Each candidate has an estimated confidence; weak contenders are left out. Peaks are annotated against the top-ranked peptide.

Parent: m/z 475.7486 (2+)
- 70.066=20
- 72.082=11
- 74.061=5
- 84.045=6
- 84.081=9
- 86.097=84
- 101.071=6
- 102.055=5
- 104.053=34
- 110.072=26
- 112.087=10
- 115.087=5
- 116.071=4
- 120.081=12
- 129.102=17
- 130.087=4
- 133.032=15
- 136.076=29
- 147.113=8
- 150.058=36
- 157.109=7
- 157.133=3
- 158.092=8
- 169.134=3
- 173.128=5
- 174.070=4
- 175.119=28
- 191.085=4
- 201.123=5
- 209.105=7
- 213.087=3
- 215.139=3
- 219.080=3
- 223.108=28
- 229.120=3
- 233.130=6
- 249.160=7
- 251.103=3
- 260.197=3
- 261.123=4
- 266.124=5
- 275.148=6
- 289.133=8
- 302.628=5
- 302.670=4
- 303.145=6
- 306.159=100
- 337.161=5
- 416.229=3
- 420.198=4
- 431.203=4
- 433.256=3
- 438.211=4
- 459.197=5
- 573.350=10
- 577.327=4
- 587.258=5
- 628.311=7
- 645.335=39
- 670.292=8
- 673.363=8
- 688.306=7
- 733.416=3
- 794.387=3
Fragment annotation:
175.119: y1 +R
306.159: y2 +M
794.387: y6
433.256: b3 +RYL
645.335: b5 +PD
157.109: y1-H2O
158.092: y1-NH3
289.133: y2-NH3
303.145: b2-NH3
416.229: b3-NH3
628.311: b5-NH3
213.087: int(PD)
70.066: imm. P
86.097: imm. L/I
104.053: imm. M
112.087: imm. R-NH3
136.076: imm. Y
Peptide: RYLPDMR (confidence 0.99)
Modified residues: none | Formula: C41H67N13O11S | Calculated mass: 949.4804 Da | Error: +2.4 ppm | Share of listed intensity explained: 53% | Bonds covered: 4 of 6 | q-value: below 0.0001 | Protein match: Polypeptide N-acetylgalactosaminyltransferase (EmuJ_001035700, A0A068YH42) | Protein positions: 217-223 | Neutral mass: 949.483 Da

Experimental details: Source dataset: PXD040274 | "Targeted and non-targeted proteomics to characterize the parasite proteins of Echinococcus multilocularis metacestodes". In terms of species, the sample is from Echinococcus multilocularis. Sample details: material: metacestode vesicle tissue; method: nanoLC C18, Q Exactive, data-dependent label-free. The proteins underwent trypsin digestion. The method of fragmentation was HCD.